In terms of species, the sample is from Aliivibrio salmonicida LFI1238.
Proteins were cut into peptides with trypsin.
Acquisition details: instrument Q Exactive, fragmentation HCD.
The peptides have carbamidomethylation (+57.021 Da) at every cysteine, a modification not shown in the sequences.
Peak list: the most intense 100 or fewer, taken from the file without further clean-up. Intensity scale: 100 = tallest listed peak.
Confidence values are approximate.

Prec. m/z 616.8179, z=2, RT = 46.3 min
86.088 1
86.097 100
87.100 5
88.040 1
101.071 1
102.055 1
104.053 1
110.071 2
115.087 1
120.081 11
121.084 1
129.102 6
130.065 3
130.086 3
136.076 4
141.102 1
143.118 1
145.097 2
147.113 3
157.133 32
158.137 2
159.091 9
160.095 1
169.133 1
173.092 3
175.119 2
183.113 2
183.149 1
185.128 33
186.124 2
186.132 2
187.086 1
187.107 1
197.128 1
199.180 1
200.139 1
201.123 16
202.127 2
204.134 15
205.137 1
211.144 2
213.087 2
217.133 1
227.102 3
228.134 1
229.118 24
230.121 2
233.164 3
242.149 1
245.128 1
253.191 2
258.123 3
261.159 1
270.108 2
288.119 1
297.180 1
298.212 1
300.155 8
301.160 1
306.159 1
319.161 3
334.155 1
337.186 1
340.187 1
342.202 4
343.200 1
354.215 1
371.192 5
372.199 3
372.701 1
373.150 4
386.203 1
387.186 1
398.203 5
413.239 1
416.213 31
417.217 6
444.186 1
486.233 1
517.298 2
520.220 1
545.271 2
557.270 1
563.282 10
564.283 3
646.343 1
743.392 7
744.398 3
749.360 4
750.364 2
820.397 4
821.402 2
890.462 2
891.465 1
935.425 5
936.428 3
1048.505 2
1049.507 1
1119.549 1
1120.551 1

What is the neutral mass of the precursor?
1231.621 Da, from (m/z − 1.00728) × 2.

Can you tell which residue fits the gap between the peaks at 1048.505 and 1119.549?
The spacing of 71.044 matches alanine (A), whose residue mass is 71.037.

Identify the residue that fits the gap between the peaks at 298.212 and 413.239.
That is a gap of 115.027, so it matches aspartate (D) (residue mass 115.027).

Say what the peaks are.
immonium L/I: 86.097
immonium L/I M+1: 87.100
immonium D: 88.040
immonium F: 120.081
immonium F M+1: 121.084
y1-H2O: 129.102
y1-NH3: 130.086
y1: 147.113
a2: 157.133
a2 M+1: 158.137
immonium W: 159.091
immonium W M+1: 160.095
b2: 185.128
y2-H2O: 186.124
b2 M+1: 186.132
y2-NH3: 187.107
internal-ID-CO: 201.123
internal-ID-CO M+1: 202.127
y2: 204.134
y2 M+1: 205.137
internal-PD: 213.087
internal-FP-CO: 217.133
internal-ID: 229.118
internal-ID M+1: 230.121
internal-FP: 245.128
internal-AW: 258.123
internal-PDG: 270.108
b3: 298.212
internal-AID: 300.155
internal-AID M+1: 301.160
internal-WF-CO: 306.159
y3: 319.161
internal-WF: 334.155
internal-AIDA: 371.192
internal-DAW: 373.150
y4-H2O: 398.203
b4: 413.239
y4: 416.213
y4 M+1: 417.217
internal-IDAW: 486.233
internal-DAWF: 520.220
y5-H2O: 545.271
y5: 563.282
y5 M+1: 564.283
y6: 749.360
y6 M+1: 750.364
y7: 820.397
y7 M+1: 821.402
y8: 935.425
y8 M+1: 936.428
y9: 1048.505
y9 M+1: 1049.507
y10: 1119.549
y10 M+1: 1120.551

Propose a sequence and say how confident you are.
IAIDAWFPDGK (99%)

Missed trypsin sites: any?
No missed cleavages.

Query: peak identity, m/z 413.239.
That peak, m/z 413.239, is b4: the first 4 residues (IAID), charge 1+.

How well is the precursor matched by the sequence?
Compared with the calculated m/z (616.8191), the error amounts to -2.0 ppm.

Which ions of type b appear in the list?
b2, b3 and b4.